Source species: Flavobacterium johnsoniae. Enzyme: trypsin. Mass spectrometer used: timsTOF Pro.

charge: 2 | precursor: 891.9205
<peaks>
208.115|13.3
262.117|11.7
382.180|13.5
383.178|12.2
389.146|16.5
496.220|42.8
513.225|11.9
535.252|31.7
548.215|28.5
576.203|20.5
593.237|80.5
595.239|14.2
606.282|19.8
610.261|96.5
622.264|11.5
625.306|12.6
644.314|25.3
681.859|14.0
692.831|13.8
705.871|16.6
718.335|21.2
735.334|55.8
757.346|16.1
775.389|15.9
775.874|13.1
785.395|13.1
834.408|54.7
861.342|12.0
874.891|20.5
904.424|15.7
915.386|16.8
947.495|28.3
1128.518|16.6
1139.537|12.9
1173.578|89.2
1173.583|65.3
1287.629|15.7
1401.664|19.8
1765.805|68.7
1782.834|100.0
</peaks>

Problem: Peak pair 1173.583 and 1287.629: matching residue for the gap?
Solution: A difference of 114.046 is observed; it matches asparagine (N), residue mass 114.043.

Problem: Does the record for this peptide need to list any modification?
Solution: No, none.

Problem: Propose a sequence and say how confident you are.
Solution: AYFNNPELVEADAMAK
Confidence: 0.99

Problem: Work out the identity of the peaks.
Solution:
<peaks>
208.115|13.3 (unknown)
262.117|11.7 (int(FN))
382.180|13.5 (b3)
383.178|12.2 (unknown)
389.146|16.5 (int(ADAM))
496.220|42.8 (b4)
513.225|11.9 (unknown)
535.252|31.7 (y5)
548.215|28.5 (unknown)
576.203|20.5 (unknown)
593.237|80.5 (b5-NH3)
595.239|14.2 (unknown)
606.282|19.8 (y6)
610.261|96.5 (b5)
622.264|11.5 (unknown)
625.306|12.6 (unknown)
644.314|25.3 (y12++)
681.859|14.0 (unknown)
692.831|13.8 (y13-NH3++)
705.871|16.6 (unknown)
718.335|21.2 (unknown)
735.334|55.8 (y7)
757.346|16.1 (unknown)
775.389|15.9 (unknown)
775.874|13.1 (unknown)
785.395|13.1 (unknown)
834.408|54.7 (y8)
861.342|12.0 (unknown)
874.891|20.5 (unknown)
904.424|15.7 (unknown)
915.386|16.8 (unknown)
947.495|28.3 (y9)
1128.518|16.6 (unknown)
1139.537|12.9 (unknown)
1173.578|89.2 (unknown)
1173.583|65.3 (y11)
1287.629|15.7 (y12)
1401.664|19.8 (y13)
1765.805|68.7 (unknown)
1782.834|100.0 (prec)
</peaks>